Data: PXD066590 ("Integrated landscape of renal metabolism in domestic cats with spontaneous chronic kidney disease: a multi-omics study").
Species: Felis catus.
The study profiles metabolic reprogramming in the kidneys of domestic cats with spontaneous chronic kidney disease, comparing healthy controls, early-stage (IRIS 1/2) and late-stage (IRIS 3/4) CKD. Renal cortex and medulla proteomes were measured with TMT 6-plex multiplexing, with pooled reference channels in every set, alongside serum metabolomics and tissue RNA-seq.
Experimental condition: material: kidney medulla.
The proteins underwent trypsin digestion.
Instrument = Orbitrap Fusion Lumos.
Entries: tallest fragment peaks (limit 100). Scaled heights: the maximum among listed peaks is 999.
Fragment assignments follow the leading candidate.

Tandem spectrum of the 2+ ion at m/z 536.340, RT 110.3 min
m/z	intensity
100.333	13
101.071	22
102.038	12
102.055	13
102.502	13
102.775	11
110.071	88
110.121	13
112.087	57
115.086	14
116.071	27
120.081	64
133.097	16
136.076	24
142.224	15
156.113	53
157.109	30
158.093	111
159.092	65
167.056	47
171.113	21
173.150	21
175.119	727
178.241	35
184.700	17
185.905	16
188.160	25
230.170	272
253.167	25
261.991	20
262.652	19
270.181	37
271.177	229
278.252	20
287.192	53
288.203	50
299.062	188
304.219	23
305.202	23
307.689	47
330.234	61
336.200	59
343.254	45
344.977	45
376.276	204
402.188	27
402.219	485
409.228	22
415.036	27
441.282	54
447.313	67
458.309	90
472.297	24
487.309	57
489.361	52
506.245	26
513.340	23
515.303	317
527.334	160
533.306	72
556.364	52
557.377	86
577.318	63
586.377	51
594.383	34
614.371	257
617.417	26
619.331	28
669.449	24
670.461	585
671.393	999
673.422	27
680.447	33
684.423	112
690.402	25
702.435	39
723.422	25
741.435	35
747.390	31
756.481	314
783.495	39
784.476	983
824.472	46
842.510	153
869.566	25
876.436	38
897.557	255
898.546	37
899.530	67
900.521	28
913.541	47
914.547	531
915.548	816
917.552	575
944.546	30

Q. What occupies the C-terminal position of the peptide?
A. Arginine, symbol R.

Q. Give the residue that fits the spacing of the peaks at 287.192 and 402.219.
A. The gap equals 115.027 and corresponds to aspartate (D), which has a residue mass of 115.027.

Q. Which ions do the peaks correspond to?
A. 175.119 y1; 288.203 y2; 458.309 y4; 557.377 y5; 670.461 y6; 287.192 b1; 402.219 b2; 515.303 b3; 614.371 b4; 671.393 b5; 784.476 b6; 897.557 b7; 157.109 y1-H2O; 158.093 y1-NH3; 271.177 y2-NH3; 441.282 y4-NH3; 487.309 a3; 586.377 a4; 756.481 a6; 869.566 a7; 527.334 precursor-H2O++; 171.113 int(GL); 270.181 int(LVG); 112.087 imm. R-NH3; 230.170 intact tag

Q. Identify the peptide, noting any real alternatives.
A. (tmt)-GDLVGLLR
Confidence: near certain

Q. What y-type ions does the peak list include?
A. y1, y2, y4, y5 and y6.

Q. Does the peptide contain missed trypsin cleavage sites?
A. There are none.

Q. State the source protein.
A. Phospholysine phosphohistidine inorganic pyrophosphate phosphatase (LHPP, A0ABI7WQA4), residues 62 to 69.

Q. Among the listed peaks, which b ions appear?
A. b1, b2, b3, b4, b5, b6 and b7.